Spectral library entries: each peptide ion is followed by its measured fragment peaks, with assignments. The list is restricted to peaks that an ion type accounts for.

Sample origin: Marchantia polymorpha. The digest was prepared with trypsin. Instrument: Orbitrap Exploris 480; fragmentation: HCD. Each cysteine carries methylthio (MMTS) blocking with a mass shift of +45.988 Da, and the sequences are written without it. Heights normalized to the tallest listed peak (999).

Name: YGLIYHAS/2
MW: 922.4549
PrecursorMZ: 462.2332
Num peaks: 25
136.075 999 imm(Y)
177.087 13 y2
181.108 19 internal HA-CO
193.097 64 a2
199.181 35 internal LI-CO
209.103 96 internal HA
221.092 148 b2
227.175 17 internal LI
273.134 42 internal YH-CO
284.196 39 internal GLI
296.134 23 y3-H2O
301.129 165 internal YH
314.145 213 y3
334.176 37 b3
372.166 58 internal YHA
414.213 82 internal IYH
419.265 12 a4
447.260 10 b4
459.198 17 y4-H2O
477.208 96 y4
485.249 26 internal IYHA
527.299 18 internal LIYH
590.292 50 y5
703.375 23 y6
760.396 85 y7
Confidence: almost certain